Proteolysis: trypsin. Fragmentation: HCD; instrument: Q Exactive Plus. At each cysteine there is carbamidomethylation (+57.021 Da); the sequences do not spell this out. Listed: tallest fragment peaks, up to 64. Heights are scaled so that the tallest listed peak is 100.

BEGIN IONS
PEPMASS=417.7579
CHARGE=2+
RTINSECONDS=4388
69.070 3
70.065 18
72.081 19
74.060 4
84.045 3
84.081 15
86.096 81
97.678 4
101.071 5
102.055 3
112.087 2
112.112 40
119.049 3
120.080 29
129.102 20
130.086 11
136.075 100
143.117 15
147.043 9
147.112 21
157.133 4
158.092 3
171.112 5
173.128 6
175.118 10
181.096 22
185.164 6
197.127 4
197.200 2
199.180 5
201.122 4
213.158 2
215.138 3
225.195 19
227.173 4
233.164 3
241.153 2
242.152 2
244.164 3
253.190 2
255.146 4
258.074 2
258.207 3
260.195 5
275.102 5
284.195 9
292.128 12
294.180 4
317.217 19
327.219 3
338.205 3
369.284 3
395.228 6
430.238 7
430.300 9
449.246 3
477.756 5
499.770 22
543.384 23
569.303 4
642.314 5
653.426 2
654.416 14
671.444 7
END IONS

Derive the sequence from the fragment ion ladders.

With a charge of 2+, the precursor at m/z 417.7579 amounts to 833.501 Da as a neutral molecule.

y series, C-terminal residue first, counted from water plus a proton (19.018):
y1 147.112: +128.094 = K
y2 260.195: +113.083 = L/I
y3 317.217: +57.022 = G
y4 430.300: +113.083 = L/I
y5 543.384: +113.084 = L/I
y6 671.444: +128.060 = Q
From the last y ion to the intact peptide (MH+): 163.06 = Y

Calculated mass 833.501 Da; matched peptide YQLLGIK. Caveat: nothing in these steps tells L from I.

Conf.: 99%
Annotation:
mz,ion
84.045,Q-NH3 immonium
84.081,K-NH3 immonium
86.096,L/I immonium
101.071,Q immonium
129.102,y1-H2O+
130.086,y1-NH3+
136.075,Y immonium
143.117,int(LG-CO)
147.112,y1+
171.112,int(LG)
199.180,int(LL-CO)
227.173,int(LL)
260.195,y2+
275.102,b2-NH3+
284.195,int(LLG)
292.128,b2+
317.217,y3+
430.300,y4+
543.384,y5+
654.416,y6-NH3+
671.444,y6+